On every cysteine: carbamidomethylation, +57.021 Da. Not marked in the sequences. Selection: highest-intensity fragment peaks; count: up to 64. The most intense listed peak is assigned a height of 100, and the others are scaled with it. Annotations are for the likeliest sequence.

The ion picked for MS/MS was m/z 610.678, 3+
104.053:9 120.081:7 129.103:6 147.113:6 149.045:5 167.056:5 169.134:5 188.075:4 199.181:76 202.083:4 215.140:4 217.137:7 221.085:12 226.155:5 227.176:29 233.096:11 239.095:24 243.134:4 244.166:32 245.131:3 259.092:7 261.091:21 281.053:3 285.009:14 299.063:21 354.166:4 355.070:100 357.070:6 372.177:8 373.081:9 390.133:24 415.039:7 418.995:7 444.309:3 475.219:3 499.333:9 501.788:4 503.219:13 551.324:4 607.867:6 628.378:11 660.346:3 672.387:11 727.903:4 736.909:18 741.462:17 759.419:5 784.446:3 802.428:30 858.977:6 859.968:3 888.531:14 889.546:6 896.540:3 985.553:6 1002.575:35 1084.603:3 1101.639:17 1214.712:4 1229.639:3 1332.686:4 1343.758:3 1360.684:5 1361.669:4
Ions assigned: a2 199.181, y8 1002.575, y2 244.166, y13²⁺ 802.428, b2 227.176, MEE internal 390.133, ME internal 261.091, y12²⁺ 736.909, y9 1101.639, y6 741.462, y7 888.531, LMEE internal 503.219, ME-CO internal 233.096, y5 628.378, y11²⁺ 672.387, M immonium 104.053, y4 499.333, EEL internal 372.177, EE internal 259.092, F immonium 120.081, LM-CO internal 217.137, y1-H2O 129.103, y10²⁺ 607.867, y14²⁺ 858.977, y1 147.113, y8-NH3 985.553, y2-H2O 226.155, EL internal 243.134, y9²⁺ 551.324, y8²⁺ 501.788, EL-CO internal 215.140, y12-H2O²⁺ 727.903, EEL-H2O internal 354.166, y11 1343.758, LM internal 245.131
Suggested sequence: LLMEELVNFIERVPK, secure
Calculated mass: 1829.0121 Da; Share of listed intensity explained: 63%; Backbone bonds with an ion: 13 of 14; Protein match: Integrator complex subunit 9 (INTS9, Q9NV88); Position in protein: 135-149; Species: Homo sapiens; Residues whose order the peaks leave open: R12-V13

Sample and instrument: Organism of origin: Homo sapiens. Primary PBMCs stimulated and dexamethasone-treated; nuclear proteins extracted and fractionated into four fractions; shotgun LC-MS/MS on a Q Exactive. Recorded for this sample: material: peripheral blood mononuclear cells; treatment: inflammatory stimulation plus dexamethasone; extract: nuclear proteins; method: Q Exactive LC-MS/MS. Digestion protease: trypsin. How were the ions fragmented? By HCD.